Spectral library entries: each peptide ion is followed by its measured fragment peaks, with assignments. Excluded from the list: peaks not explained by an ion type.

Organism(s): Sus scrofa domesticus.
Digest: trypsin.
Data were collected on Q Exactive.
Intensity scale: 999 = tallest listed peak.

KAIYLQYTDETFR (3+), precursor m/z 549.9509
- 136.075	999 imm Y
- 120.081	584 imm F
- 175.119	542 y_1
- 667.300	294 y_5
- 101.071	235 imm Q
- 476.284	201 b_4
- 102.055	157 imm E
- 552.273	155 y_4
- 931.409	144 y_7
- 768.342	137 y_6
- 423.236	127 y_3
- 589.370	114 b_5
- 158.092	70 y_1-NH3
- 717.426	55 b_6
Match confidence: near certain, 99%

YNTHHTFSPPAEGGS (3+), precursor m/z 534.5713
- 136.075	999 imm Y
- 106.050	969 y_1
- 145.061	963 y_2-H2O
- 202.082	830 y_3-H2O
- 970.416	472 b_8-H2O
- 485.710	445 b_8-H2O++
- 163.071	373 y_2
- 102.055	305 imm E
- 494.717	291 b_8++
- 110.071	282 imm H
- 120.081	267 imm F
- 543.242	254 b_9++
- 266.150	238 int. PPA
- 169.097	223 int. PA
- 395.190	210 int. PPAE
- 298.140	185 int. PAE
- 141.102	179 int. PA-CO
- 988.431	166 b_8
- 115.050	148 int. GG
- 355.161	128 int. PAEG
- 653.273	121 b_5
- 195.113	120 int. PP
- 201.086	116 int. AE
- 596.265	108 y_7-H2O
- 754.319	105 b_6
- 625.279	104 a_5
- 278.113	97 b_2
- 452.210	86 int. PPAEG
- 499.213	85 y_6-H2O
- 377.666	84 b_6++
- 167.118	81 int. PP-CO
- 239.114	81 int. TH
Match confidence: near certain, 99%